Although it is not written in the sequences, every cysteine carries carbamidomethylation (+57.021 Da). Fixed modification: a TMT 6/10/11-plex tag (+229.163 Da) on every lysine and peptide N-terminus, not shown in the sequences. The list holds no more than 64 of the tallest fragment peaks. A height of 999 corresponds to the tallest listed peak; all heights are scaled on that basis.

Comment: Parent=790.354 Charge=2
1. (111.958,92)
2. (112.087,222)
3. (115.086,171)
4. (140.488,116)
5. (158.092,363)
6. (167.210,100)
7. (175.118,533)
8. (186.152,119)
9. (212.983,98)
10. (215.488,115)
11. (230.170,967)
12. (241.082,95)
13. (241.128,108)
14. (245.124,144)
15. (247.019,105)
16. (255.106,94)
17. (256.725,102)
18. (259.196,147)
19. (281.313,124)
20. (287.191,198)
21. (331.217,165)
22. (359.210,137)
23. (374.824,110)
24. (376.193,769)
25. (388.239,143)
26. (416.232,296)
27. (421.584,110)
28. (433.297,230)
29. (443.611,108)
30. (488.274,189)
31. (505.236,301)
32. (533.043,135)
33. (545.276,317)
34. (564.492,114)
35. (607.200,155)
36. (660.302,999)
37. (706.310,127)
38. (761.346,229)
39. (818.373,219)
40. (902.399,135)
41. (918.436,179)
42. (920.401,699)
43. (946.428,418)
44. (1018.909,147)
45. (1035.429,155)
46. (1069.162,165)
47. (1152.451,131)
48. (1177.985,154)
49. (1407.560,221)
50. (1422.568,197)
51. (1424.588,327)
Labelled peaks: 112.087 -> imm. R-NH3 | 158.092 -> y1-NH3 | 175.118 -> y1 | 230.170 -> whole tag | 245.124 -> y2-NH3 | 259.196 -> a1 | 287.191 -> b1 | 376.193 -> y4 | 388.239 -> a2 | 416.232 -> b2 | 505.236 -> y5 | 545.276 -> b3 | 660.302 -> b4 | 761.346 -> b5 | 818.373 -> b6 | 902.399 -> y9-H2O | 918.436 -> a7 | 920.401 -> y9 | 946.428 -> b7 | 1035.429 -> y10
Putative peptide: GEEDTGQEEGGSR
ID confidence: firm, 99%
Also possible: none close
PTMs: only the fixed ones | Molecular formula: C58[13C]4H99N18[15N]O29 | Monoisotopic mass: 1578.6961 Da | Share of listed intensity explained: 63% | Backbone bonds with an ion: 10 of 12 | Species: Homo sapiens | Neutral mass: 1578.693 Da | Order not shown by the fragments: G10-S12

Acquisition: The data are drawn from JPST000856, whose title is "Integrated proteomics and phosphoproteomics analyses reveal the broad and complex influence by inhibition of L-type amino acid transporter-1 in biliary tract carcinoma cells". Organism of origin: Homo sapiens. Experimental condition: strain: KKU-055; material: biliary tract cancer cells; extract: whole proteome. The sample was digested using trypsin. Recorded on Q Exactive.